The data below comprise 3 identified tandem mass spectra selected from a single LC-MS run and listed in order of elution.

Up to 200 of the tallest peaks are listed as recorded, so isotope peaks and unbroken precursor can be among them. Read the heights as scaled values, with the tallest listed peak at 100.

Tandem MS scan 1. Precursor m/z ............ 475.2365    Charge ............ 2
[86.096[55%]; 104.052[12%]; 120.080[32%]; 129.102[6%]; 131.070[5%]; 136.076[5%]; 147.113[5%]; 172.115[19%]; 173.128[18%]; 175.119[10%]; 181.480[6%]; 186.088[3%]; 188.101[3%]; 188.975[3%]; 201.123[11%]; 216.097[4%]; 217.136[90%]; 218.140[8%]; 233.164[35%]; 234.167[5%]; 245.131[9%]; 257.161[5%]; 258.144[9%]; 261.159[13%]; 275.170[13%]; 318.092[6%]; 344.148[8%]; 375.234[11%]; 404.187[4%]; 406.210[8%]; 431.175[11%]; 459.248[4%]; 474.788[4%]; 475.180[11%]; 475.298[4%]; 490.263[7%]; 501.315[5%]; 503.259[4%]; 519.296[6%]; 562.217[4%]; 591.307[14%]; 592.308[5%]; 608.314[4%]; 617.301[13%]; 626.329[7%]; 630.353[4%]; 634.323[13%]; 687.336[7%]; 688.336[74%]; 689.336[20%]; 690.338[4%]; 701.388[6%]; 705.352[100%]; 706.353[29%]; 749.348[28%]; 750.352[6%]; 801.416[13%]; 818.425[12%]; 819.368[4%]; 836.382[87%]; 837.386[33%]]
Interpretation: ISDDLMQK
Match confidence: almost certain
Marked peaks: 147.113 y1+ | 275.170 y2+ | 406.210 y3+ | 519.296 y4+ | 634.323 y5+ | 749.348 y6+ | 836.382 y7+ | 201.123 b2+ | 431.175 b4+ | 129.102 y1-H2O+ | 257.161 y2-H2O+ | 258.144 y2-NH3+ | 617.301 y5-NH3+ | 173.128 a2+ | 318.092 int SDD | 86.096 Imm-L/I | 104.052 Imm-M | 750.352 y6+ 13C | 837.386 y7+ 13C
Apparently also in the isolation window: MINTDLSR (2+, m/z 475.24): 175.119 y1+ | 245.131 b2+ | 375.234 y3+ | 490.263 y4+ | 591.307 y5+ | 688.336 b6+ | 705.352 y6+

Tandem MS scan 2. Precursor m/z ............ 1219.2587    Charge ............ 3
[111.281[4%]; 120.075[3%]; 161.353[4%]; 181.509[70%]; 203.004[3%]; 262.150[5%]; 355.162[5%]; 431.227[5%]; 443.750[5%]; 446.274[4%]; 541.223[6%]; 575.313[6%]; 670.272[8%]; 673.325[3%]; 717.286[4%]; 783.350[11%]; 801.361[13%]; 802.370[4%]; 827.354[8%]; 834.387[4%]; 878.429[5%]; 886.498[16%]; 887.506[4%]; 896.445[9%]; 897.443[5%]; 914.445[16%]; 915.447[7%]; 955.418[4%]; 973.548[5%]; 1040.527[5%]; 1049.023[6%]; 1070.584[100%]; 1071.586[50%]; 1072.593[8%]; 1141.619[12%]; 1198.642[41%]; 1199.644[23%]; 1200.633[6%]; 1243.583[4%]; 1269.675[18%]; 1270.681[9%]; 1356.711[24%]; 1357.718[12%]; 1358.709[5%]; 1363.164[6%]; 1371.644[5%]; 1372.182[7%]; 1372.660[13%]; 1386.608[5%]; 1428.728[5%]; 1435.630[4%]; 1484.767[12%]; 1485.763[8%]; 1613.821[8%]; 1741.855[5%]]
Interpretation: EGSLGDELLPLGYSEPEQQEGASAGAPSPTLELASR
Match confidence: highly likely
Marked peaks: 262.150 y2+ | 446.274 y4+ | 575.313 y5+ | 886.498 y8+ | 443.750 y8++ | 1070.584 y10+ | 1141.619 y11+ | 1198.642 y12+ | 1269.675 y13+ | 1356.711 y14+ | 1484.767 y16+ | 1613.821 y17+ | 1741.855 y18+ | 801.361 b8+ | 914.445 b9+ | 541.223 b6-H2O+ | 670.272 b7-H2O+ | 783.350 b8-H2O+ | 355.162 int PEQ | 431.227 int PLGY | 802.370 b8+ 13C | 887.506 y8+ 13C | 915.447 b9+ 13C | 1071.586 y10+ 13C | 1072.593 y10+ 13C2 | 1199.644 y12+ 13C | 1270.681 y13+ 13C | 1357.718 y14+ 13C | 1485.763 y16+ 13C

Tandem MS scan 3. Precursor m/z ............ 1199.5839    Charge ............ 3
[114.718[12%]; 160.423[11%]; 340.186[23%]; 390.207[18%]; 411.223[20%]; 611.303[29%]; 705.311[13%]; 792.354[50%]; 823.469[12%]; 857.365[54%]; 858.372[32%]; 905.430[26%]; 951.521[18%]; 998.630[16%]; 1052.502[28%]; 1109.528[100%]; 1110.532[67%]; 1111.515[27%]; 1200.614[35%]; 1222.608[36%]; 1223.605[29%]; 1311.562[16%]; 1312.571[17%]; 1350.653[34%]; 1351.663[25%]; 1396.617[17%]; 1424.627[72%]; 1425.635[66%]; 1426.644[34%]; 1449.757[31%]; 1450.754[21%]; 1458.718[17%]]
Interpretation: HLSC(cam)DLMPNENIPELAAELVQLGFISEADQSR
Match confidence: highly likely
Marked peaks: 390.207 y3+ | 705.311 y6+ | 792.354 y7+ | 905.430 y8+ | 1052.502 y9+ | 1109.528 y10+ | 1222.608 y11+ | 1350.653 y12+ | 1449.757 y13+ | 857.365 b7+ | 1311.562 b11+ | 1424.627 b12+ | 340.186 int IPE | 411.223 int PELA | 611.303 int PELAAE | 858.372 b7+ 13C | 1110.532 y10+ 13C | 1223.605 y11+ 13C | 1312.571 b11+ 13C | 1351.663 y12+ 13C | 1425.635 b12+ 13C | 1426.644 b12+ 13C2 | 1450.754 y13+ 13C

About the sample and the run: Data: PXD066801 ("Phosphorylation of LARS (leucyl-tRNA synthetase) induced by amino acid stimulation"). Sample species: Homo sapiens. Experimental condition: strain: HEK293T; material: cells; genotype: overexpression of FLAG-tagged LARS; extract: anti-FLAG affinity purification, in-gel digest of LARS band. Proteins were proteolysed with trypsin. Instrument of acquisition: Orbitrap Eclipse.